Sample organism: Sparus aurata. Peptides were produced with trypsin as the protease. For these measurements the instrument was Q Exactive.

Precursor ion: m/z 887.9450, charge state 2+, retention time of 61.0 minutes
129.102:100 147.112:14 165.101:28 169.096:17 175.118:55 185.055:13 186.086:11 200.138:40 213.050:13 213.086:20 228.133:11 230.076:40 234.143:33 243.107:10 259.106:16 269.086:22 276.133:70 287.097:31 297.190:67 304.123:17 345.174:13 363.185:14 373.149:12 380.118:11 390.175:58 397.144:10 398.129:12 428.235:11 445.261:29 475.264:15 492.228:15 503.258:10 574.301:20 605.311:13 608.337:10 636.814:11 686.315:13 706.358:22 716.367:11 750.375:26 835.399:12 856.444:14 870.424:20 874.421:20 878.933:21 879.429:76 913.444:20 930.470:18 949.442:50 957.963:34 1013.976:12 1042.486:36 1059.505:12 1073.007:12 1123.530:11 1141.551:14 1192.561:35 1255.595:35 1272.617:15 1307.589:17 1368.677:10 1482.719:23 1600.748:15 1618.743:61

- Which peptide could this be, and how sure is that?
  {"FQNINVENIEENRR": "99%"}

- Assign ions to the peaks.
  y1 (175.12), NI-CO internal (200.14), NI internal (228.13), QN internal (243.11), b2-NH3 (259.11), b2 (276.13), b3-NH3 (373.15), b3 (390.18), y3-NH3 (428.24), y3 (445.26), a4 (475.26), b4 (503.26), y4 (574.30), y10 2+ (636.81), y5-NH3 (686.32), b6 (716.37), y12 2+ (750.38), prec-H2O 2+ (878.93), prec-NH3 2+ (879.43), y7-NH3 (913.44), y7 (930.47), y8-NH3 (1042.49), y8 (1059.51), y9-NH3 (1141.55), y10-NH3 (1255.60), y10 (1272.62), y11-NH3 (1368.68), y12-NH3 (1482.72), b13 (1600.75)
Probably mixed in: DNGQTTEPAKPDVDGSVNETLEESK (3+), giving y1 (147.11), b2 (230.08), y2 (234.14), b3 (287.10), y3 (363.19), y4 (492.23), y5 (605.31), y6 (706.36), y7 (835.40), y8 (949.44), y11 (1192.56), y12 (1307.59), y15 (1618.74)